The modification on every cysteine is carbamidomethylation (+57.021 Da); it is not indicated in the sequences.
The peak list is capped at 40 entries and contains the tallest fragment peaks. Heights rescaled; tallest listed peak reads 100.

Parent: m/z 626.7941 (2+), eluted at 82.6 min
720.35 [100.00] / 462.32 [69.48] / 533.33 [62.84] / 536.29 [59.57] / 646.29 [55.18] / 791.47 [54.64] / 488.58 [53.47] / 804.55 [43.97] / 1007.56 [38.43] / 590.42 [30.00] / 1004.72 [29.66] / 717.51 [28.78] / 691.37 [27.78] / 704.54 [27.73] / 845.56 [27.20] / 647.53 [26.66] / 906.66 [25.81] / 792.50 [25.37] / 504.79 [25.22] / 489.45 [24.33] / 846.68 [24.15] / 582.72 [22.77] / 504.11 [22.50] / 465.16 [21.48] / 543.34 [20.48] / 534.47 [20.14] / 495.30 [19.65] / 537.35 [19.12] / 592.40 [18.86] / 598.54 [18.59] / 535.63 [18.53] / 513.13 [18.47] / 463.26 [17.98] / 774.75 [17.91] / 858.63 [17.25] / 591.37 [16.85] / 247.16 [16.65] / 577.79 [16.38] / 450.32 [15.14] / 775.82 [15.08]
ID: [Formyl]-SEYGAALAWEK, 85%; else none of these, 15%
Modifications: formylation on the N-terminus; Formula: C57H81N13O19; Theoretical neutral mass: 1251.5772 Da; Precursor error: -2.8 ppm; From protein: Complement component C6 (C6, P13671); Taxon: Homo sapiens; Stretches of unproven order: S1-E2, W9-K11
What each peak is: {"462.32": "y3", "463.26": "y3 13C", "465.16": "b4", "504.79": "y9²⁺", "533.33": "y4", "534.47": "y4 13C", "536.29": "b5", "537.35": "b5 13C", "646.29": "y5", "717.51": "y6", "720.35": "b7", "791.47": "b8", "792.50": "b8 13C", "845.56": "y8"}

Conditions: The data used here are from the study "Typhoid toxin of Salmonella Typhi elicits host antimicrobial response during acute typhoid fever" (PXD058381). Sample from Homo sapiens. Plasma proteomics of human participants challenged with wild-type toxigenic or toxin-negative Salmonella Typhi, compared with uninfected baseline samples. The study asks which host proteins are released in response to typhoid toxin during bacteraemia. Recorded for this sample: material: blood plasma, immunodepleted of 14 abundant proteins. Enzyme: trypsin. These are CID spectra acquired on LTQ Orbitrap Elite. Fragment tolerance: 0.5 m/z.